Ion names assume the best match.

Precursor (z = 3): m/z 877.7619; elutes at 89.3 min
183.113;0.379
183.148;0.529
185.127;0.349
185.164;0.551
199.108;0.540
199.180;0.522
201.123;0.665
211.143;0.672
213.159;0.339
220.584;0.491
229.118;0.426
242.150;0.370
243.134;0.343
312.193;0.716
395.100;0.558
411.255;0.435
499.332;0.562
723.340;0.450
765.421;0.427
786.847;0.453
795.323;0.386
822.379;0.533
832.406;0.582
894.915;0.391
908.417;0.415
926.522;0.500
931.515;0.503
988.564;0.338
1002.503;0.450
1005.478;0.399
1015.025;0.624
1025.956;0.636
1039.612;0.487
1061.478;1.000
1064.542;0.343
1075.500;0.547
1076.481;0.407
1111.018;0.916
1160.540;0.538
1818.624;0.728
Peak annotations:
723.34,y12 2+
894.92,y15 2+ +DLD
1025.96,y17 2+ +FD
1075.50,y18 2+ +V
1111.02,y19 2+ +A
1160.54,y20 2+ +V
199.11,b2 +TP
312.19,b3 +L
411.26,b4 +V
Peptide candidates:
* TPLVAVFDDLDIEADEEDELRAR, probability 0.90
Chemical formula: C113H179N29O43
Theoretical neutral mass: 2630.2712 Da
Mass error: -2.8 ppm
Species: Homo sapiens

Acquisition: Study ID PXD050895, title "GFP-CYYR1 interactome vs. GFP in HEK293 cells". Sample species: Homo sapiens. Experimental condition: strain: HEK293; material: cell lysate; extract: GFP-Trap affinity pull-down. Proteolysis: trypsin. Acquired on Q Exactive HF-X with HCD.